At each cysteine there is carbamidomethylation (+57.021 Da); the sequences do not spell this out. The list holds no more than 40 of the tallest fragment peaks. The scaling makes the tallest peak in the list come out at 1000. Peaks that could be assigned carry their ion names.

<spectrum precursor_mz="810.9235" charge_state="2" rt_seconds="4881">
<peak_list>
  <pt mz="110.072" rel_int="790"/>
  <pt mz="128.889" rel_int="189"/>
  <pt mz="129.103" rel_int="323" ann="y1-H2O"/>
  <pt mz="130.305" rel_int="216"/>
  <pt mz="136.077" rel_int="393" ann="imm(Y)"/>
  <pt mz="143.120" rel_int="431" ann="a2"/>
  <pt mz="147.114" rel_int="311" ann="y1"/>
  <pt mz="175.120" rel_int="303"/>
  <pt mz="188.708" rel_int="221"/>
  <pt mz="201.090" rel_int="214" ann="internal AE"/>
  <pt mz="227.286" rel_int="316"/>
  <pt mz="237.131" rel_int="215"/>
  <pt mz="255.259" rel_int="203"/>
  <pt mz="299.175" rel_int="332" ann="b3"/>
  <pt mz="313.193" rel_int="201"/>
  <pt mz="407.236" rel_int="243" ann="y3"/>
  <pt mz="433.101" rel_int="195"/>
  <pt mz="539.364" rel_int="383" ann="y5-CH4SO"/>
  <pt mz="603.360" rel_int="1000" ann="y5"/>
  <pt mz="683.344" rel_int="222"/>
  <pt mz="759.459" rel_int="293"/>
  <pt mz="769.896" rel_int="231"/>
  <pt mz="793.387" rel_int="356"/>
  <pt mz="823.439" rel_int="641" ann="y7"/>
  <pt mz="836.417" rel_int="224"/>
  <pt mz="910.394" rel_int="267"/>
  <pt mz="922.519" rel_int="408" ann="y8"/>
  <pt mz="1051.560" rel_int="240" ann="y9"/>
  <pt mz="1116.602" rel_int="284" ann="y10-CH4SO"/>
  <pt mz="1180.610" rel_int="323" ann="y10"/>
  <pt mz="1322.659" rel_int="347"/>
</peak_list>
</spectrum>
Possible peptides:
  GLQAAEEVGYPVM(ox)IK (98%)
Modifications: oxidation on M13
Molecular formula: C72H117N17O23S
Calculated mass: 1619.8229 Da
Error: +5.9 ppm
Intensity explained: 54%
Backbone bonds with an ion: 8 of 14
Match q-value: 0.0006
Protein match: Acetyl-CoA carboxylase 1 (ACACA, Q13085)
Location: 297-311
Taxon: Homo sapiens
Peptide ends: one end was not made by the enzyme

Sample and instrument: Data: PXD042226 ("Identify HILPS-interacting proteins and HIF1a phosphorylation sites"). The sample comes from Homo sapiens. Proteins were proteolysed with trypsin. Acquisition: HCD on Q Exactive.